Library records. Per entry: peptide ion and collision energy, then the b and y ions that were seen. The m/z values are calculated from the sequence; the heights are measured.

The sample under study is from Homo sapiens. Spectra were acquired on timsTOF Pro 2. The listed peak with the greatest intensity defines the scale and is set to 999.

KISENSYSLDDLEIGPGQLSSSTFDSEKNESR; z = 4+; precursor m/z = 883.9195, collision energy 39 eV
(683.330 977) "b(12)^2"
(737.326 659) "y(13)^2"
(747.852 450) "b(13)^2"
(793.868 527) "y(14)^2"
(886.408 384) "y(16)^2"
(934.935 999) "y(17)^2"
(963.445 494) "y(18)^2"
(964.433 560) "y(8)"
(1019.987 922) "y(19)^2"
(1030.513 911) "b(19)^2"
(1137.542 461) "b(10)"
(1252.569 472) "b(11)"
(1365.653 549) "b(12)"
(1473.645 132) "y(13)"

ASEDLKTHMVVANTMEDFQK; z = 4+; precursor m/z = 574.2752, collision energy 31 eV
(399.179 333) "y(6)^2"
(422.240 470) "y(3)"
(441.719 888) "b(8)^2"
(507.240 418) "b(9)^2"
(516.230 760) "b(5)"
(537.267 94) "y(4)"
(556.774 683) "b(10)^2"
(606.308 743) "b(11)^2"
(641.827 632) "b(12)^2"
(666.309 999) "y(5)"
(698.848 802) "b(13)^2"
(749.372 794) "b(14)^2"
(797.350 367) "y(6)"
(882.432 452) "b(8)"
(1112.541 444) "b(10)"
(1211.609 435) "b(11)"
(1282.646 572) "b(12)"

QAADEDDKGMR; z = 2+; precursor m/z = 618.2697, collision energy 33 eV
(363.181 976) "y(3)"
(491.276 752) "y(4)"
(515.210 717) "b(5)"
(606.303 999) "y(5)"
(721.330 858) "y(6)"
(850.372 588) "y(7)"
(965.399 235) "y(8)"
(1036.436 740) "y(9)"
(1107.474 505) "y(10)"

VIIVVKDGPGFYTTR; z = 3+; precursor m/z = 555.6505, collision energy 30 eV
(213.160 157) "b(2)"
(276.167 548) "y(2)"
(326.244 444) "b(3)"
(377.214 529) "y(3)"
(421.214 353) "y(7)^2"
(540.278 444) "y(4)"
(571.285 966) "y(10)^2"
(620.820 653) "y(11)^2"
(670.354 999) "y(12)^2"
(687.346 372) "y(5)"
(726.896 927) "y(13)^2"
(744.367 575) "y(6)"
(783.438 300) "y(14)^2"
(841.420 144) "y(7)"
(898.442 881) "y(8)"
(1013.469 464) "y(9)"
(1141.564 59) "y(10)"
(1240.632 131) "y(11)"